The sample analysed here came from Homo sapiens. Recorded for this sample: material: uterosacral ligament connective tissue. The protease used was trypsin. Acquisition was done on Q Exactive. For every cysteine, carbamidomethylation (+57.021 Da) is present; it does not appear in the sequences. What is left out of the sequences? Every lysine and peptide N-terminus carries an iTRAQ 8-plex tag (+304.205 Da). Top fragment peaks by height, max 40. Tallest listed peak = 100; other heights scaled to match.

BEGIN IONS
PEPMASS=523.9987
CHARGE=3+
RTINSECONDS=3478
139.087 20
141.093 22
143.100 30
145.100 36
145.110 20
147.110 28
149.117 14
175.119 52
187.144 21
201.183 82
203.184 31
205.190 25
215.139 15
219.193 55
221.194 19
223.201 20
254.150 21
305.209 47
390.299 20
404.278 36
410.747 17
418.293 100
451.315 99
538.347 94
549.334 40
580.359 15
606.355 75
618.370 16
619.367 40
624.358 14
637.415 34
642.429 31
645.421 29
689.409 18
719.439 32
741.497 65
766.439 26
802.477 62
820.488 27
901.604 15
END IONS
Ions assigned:
418.29 → b1
451.32 → y1
538.35 → y2
606.36 → b3
802.48 → b5-H2O
305.21 → intact tag
549.33 → b2
637.42 → y3
719.44 → b4
820.49 → b5
390.30 → a1
Proposed sequence: IMGITLVSK (high)
Modifications: only the fixed ones
Precursor error: -2.7 ppm
Matched intensity: 43%
Backbone bonds with an ion: 8 of 8
Taxon: Homo sapiens
Observed mass: 1568.974 Da